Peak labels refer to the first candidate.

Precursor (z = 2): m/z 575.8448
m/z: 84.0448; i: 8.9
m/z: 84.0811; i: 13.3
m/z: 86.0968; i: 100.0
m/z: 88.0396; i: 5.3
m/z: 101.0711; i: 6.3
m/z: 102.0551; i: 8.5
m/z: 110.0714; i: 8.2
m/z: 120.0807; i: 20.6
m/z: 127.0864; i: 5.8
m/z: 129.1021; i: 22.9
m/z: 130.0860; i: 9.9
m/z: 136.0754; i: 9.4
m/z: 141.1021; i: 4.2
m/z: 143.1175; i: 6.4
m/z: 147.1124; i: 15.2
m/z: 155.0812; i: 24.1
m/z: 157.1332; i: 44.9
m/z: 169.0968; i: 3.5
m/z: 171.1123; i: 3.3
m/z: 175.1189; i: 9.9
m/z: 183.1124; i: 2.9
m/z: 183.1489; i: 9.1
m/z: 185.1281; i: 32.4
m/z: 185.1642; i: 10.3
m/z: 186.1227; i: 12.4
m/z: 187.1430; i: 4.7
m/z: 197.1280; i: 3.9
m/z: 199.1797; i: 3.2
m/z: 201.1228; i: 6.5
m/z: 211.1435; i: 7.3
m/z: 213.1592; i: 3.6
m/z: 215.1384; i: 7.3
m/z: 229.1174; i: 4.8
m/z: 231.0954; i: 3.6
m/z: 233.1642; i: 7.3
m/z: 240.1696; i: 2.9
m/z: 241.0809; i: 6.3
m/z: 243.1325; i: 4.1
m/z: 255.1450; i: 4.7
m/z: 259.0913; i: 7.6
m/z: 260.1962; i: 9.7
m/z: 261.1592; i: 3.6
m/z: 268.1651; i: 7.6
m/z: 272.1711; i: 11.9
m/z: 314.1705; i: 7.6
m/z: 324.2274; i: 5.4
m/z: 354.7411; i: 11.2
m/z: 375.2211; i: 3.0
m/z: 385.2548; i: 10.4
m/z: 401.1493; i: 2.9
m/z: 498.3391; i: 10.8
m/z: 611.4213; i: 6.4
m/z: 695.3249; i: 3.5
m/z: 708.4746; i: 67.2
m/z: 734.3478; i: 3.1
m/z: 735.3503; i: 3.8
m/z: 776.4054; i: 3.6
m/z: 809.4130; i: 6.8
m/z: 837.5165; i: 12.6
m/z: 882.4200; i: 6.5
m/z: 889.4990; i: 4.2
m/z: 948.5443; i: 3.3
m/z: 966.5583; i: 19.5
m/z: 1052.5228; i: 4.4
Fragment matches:
m/z 175.1189: y1 +R
m/z 272.1711: y2 +P
m/z 385.2548: y3 +L
m/z 498.3391: y4 +L
m/z 611.4213: y5 +L
m/z 708.4746: y6 +P
m/z 354.7411: y6^2+
m/z 837.5165: y7 +E
m/z 966.5583: y8 +E
m/z 185.1281: b2 +AL
m/z 314.1705: b3 +E
m/z 255.1450: y2-17
m/z 948.5443: y8-18
m/z 157.1332: a2
m/z 183.1489: internal-PL-28
m/z 211.1435: internal-PL
m/z 215.1384: internal-LE-28
m/z 231.0954: internal-EE-28
m/z 241.0809: internal-EE-18
m/z 243.1325: internal-LE
m/z 259.0913: internal-EE
m/z 324.2274: internal-PLL
m/z 84.0448: immonium E-18
m/z 86.0968: immonium L/I
m/z 102.0551: immonium E
Interpretation: ALEEPLLLPR
Conf.: confident, 99%
PTMs: none; Monoisotopic mass: 1149.6758 Da; Precursor error: -0.6 ppm; Explained intensity: 60%; Bond coverage: 8 of 9; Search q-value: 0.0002; Protein match: Adhesion G protein-coupled receptor L1 (Adgrl1, Q80TR1); Protein positions: 1331-1340; Neutral mass: 1149.675 Da; Residues the ladder does not order: A1-L2

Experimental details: Derived from Mus musculus. Sample details: genotype: wild type. Peptides were generated by digestion with trypsin. Instrument: Q Exactive Plus (fragmentation by HCD).